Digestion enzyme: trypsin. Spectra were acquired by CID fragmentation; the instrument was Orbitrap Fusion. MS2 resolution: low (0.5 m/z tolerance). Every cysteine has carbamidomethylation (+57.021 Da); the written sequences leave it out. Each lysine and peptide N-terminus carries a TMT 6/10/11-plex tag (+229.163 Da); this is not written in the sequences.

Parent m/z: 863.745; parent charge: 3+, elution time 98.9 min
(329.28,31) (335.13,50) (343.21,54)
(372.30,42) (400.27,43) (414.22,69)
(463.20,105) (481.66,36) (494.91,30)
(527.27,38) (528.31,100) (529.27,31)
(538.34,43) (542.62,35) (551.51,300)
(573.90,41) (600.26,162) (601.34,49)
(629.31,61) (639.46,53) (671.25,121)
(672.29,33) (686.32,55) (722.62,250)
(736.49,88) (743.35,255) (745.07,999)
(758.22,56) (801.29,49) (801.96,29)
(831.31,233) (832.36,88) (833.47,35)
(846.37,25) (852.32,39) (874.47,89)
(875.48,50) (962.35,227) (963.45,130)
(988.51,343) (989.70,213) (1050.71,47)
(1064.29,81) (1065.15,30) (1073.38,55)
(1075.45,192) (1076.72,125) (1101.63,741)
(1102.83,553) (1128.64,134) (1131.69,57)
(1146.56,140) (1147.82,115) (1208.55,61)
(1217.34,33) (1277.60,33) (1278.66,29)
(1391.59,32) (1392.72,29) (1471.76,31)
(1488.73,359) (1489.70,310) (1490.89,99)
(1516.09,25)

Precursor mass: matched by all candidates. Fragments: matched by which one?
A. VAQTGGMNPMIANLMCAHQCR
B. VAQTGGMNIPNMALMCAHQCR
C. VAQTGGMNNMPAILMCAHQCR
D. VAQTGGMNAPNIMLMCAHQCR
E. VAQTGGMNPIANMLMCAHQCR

B = VAQTGGMNIPNMALMCAHQCR. Number of matched b and y ions: 20 for A, 28 for B, 21 for C, 20 for D and 21 for E.

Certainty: 0.99
Peak assignments:
- 329.28: b1
- 335.13: y2
- 372.30: a2
- 400.27: b2
- 463.20: y3
- 481.66: y7²⁺
- 528.31: b3
- 529.27: b3 iso1
- 538.34: y8²⁺
- 551.51: b9²⁺
- 573.90: y9²⁺
- 600.26: y4
- 629.31: b4
- 639.46: y10²⁺
- 671.25: y5
- 672.29: y5 iso1
- 686.32: b5
- 722.62: b12²⁺
- 736.49: y12-NH3²⁺
- 743.35: b6
- 745.07: y12²⁺
- 801.29: y13²⁺
- 831.31: y6
- 832.36: y6 iso1
- 874.47: b7
- 875.48: b7 iso1
- 962.35: y7
- 963.45: y7 iso1
- 988.51: b8
- 989.70: b8 iso1
- 1064.29: b18²⁺
- 1075.45: y8
- 1101.63: b9
- 1102.83: b9 iso1
- 1146.56: y9
- 1208.55: b20²⁺
- 1277.60: y10
- 1278.66: y10 iso1
- 1391.59: y11
- 1392.72: y11 iso1
- 1488.73: y12
- 1489.70: y12 iso1